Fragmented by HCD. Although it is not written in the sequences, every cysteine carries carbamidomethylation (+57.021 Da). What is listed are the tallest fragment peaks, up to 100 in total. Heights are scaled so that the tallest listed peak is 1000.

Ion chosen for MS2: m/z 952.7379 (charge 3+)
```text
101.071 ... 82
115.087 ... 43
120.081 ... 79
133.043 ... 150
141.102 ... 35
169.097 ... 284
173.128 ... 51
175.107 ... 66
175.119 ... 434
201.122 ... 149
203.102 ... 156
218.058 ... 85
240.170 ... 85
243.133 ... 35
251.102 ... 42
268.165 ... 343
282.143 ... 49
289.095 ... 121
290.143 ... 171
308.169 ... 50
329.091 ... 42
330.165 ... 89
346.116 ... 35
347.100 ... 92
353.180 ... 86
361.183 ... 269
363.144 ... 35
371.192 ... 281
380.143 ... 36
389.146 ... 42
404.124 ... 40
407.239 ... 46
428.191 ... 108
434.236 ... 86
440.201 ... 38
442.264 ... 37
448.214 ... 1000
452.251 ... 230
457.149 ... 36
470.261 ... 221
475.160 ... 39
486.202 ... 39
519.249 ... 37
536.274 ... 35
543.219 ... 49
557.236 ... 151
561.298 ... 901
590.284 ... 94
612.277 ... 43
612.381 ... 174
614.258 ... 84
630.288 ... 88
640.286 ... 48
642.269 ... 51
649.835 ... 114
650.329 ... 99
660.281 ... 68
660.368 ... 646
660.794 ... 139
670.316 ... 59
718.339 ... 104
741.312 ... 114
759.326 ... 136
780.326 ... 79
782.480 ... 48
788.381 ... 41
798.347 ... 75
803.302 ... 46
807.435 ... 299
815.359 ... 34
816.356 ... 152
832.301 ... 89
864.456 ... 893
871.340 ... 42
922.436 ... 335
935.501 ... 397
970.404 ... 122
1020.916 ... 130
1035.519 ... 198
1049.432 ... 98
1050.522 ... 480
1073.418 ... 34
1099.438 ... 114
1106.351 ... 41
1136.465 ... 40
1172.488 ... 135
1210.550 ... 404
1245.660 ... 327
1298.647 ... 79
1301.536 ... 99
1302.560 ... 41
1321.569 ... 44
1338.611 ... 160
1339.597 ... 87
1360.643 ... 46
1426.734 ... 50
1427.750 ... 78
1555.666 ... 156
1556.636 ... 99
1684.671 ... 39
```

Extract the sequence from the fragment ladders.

Precursor m/z 952.7379 at 3+ works out to 2855.192 Da neutral mass.

The y ladder begins at 19.018 (water plus a proton) and is read from the C-terminus:
y1 175.119: +156.101 = R
y2 290.143: +115.024 = D
y3 361.183: +71.040 = A
y4 448.214: +87.031 = S
y5 561.298: +113.084 = L/I
y6 660.368: +99.070 = V
y7 807.435: +147.067 = F
y8 864.456: +57.021 = G
y9 935.501: +71.045 = A
y10 1050.522: +115.021 = D
y11 1210.550: +160.028 = C(+57.02)
y12 1338.611: +128.061 = Q
y14 1555.666: +217.055 = a gap (could be C(+57.02) + G, in either order)
Beyond the last y ion, up to the whole peptide (MH+): 1300.53 = a gap, not read here

b-ion ladder, read starting at the N-terminus, from a single proton (1.007):
b2 203.102: +202.095 = a gap (could be A + M, or T + T, in either order)
b4 371.192: +168.090 = a gap (could be A + P, in either order)
b5 470.261: +99.069 = V
b6 630.288: +160.027 = C(+57.02)
b7 759.326: +129.038 = E
b8 816.356: +57.030 = G
b? 1301.536: +485.180 = a gap, not read here

Combined: <gap 202.095><gap 168.090>VCEG<gap 485.180><gap 217.055>QCDAGFVLSADR. These steps give only the mass of each gap. Leu and Ile weigh the same, so both are written L.

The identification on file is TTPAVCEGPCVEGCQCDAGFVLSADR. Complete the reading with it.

TT accounts for the 202.095 gap (calc. 202.095).
PA accounts for the 168.090 gap (calc. 168.090).
PC(+57.02)VE accounts for the 485.180 gap (calc. 485.194).
GC(+57.02) accounts for the 217.055 gap (calc. 217.052).
Peptide mass: 2855.198 Da (calculated).

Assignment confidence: 0.99
Fragment ions: y4 448.214, y5 561.298, y8 864.456, y6 660.368, y10 1050.522, y1 175.119, y11 1210.550, y9 935.501, int. PAV 268.165, y7 807.435, int. PA 169.097, b4 371.192, y3 361.183, b5-H2O 452.251, b5 470.261, y2 290.143, y12 1338.611, y14 1555.666, b2 203.102, b8 816.356, int. PAVCE 557.236, imm(C(cam)) 133.043, int. LS 201.122, y12-H2O²⁺ 660.794, b7 759.326, b11 1172.488, y18²⁺ 1020.916, int. CQ 289.095, b7-H2O 741.312, b12 1301.536, y19²⁺ 1049.432, int. CEG 347.100, b6 630.288, b4-H2O 353.180, int. GC 218.058, int. PAVCEG 614.258, imm(Q) 101.071, imm(F) 120.081, b8-H2O 798.347, a2 175.107, int. LS-CO 173.128, b3-H2O 282.143, int. PCVEG 543.219, y12-NH3 1321.569, b6-H2O 612.277, int. VCE 389.146, int. CEG-H2O 329.091, int. QCD 404.124, int. EGCQ 475.160, int. PCVE 486.202, a5 442.264, int. PA-CO 141.102, int. GCQ 346.116